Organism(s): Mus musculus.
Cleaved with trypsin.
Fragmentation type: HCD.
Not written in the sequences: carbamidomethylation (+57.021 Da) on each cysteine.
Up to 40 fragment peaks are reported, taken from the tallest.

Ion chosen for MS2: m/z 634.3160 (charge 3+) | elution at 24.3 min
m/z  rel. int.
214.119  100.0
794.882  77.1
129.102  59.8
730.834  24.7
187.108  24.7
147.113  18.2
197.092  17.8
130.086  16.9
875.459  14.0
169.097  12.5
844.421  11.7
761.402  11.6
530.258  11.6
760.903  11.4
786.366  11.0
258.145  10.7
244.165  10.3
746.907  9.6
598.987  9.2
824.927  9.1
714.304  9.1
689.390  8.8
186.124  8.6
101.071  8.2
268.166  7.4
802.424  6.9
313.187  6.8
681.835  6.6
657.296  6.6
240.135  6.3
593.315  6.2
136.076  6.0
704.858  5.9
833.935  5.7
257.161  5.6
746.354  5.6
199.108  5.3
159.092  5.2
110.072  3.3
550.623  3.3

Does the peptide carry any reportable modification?
Yes; deamidation on N9.

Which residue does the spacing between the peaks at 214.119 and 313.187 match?
The step is 99.068; valine (V) has residue mass 99.068 and matches it.

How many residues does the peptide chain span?
Its length is 17 residues.

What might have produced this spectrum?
{"VNVPEESRN[Deamidated]GETSPRTK": "95%"}

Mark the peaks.
- y1-18, 129.102
- y1-17, 130.086
- y1, 147.113
- a2, 186.124
- b2-17, 197.092
- b2, 214.119
- b3, 313.187
- y14^3+, 530.258
- b12^2+, 657.296
- y12^2+, 681.835
- y6, 689.390
- int. PEESRN[Deamidated], 714.304
- y13^2+, 746.354
- y14-17^2+, 786.366
- y14^2+, 794.882
- y15^2+, 844.421
- y8, 875.459